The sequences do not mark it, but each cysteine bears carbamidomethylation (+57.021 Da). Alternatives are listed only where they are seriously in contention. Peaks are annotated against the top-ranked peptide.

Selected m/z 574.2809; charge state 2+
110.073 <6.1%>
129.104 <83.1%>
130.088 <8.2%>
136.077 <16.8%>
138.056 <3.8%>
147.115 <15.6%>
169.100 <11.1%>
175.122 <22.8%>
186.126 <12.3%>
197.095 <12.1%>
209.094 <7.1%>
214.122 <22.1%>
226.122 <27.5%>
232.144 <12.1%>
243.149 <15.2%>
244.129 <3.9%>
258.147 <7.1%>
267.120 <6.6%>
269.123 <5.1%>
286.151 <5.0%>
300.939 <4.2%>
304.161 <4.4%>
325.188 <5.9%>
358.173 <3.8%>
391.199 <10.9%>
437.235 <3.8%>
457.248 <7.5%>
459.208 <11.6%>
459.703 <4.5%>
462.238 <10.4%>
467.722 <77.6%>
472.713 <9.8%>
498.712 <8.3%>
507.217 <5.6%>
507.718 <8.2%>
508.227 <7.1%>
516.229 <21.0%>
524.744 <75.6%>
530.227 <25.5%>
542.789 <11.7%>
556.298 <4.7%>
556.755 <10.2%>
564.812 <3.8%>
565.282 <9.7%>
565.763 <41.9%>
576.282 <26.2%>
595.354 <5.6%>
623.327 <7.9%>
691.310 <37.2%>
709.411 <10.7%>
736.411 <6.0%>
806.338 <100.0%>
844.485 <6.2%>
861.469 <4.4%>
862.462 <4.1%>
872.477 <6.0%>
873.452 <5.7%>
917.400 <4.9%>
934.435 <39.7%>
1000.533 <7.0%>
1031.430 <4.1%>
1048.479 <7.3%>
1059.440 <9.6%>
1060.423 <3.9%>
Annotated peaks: 175.122 = y(1) +R, 391.199 = y(3) +SE, 462.238 = y(4) +A, 576.282 = y(5) +N, 691.310 = y(6) +D, 806.338 = y(7) +D, 934.435 = y(8) +K, 467.722 = y(8)++, 1048.479 = y(9) +N, 524.744 = y(9)++, 214.122 = b(2) +VN, 457.248 = b(4) +KD, 917.400 = y(8)-NH3, 459.208 = y(8)-NH3++, 516.229 = y(9)-NH3++, 197.095 = b(2)-NH3, 325.188 = b(3)-NH3, 186.126 = a(2), 565.763 = prec-NH3++, 243.149 = internal-NK
Candidate: VNKDDNASER
Probability correct: 99%
Not ruled out: n/a
Modified residues: none | Formula: C44H74N16O20 | Error: +18.0 ppm | Explained intensity: 57% | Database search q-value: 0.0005 | Source protein: UDP-N-acetylmuramoyl-L-alanyl-D-glutamate--2,6-diaminopimelate ligase (murE, A0A1D2LWG4) | Position in protein: 238-247 | Protein's organism: Brochothrix thermosphacta | Residues whose order the peaks leave open: S8-E9

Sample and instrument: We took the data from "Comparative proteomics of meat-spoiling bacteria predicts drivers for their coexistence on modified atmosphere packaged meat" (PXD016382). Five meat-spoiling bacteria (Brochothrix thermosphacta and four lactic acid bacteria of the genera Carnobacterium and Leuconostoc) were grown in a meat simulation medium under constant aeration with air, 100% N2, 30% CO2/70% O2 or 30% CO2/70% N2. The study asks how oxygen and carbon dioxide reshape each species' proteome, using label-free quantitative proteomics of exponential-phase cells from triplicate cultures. The sample: material: bacterial cells; medium: meat simulation medium; time: exponential growth phase. The enzyme used for digestion was trypsin. The measurements used Q Exactive HF-X as the mass spectrometer and HCD for fragmentation.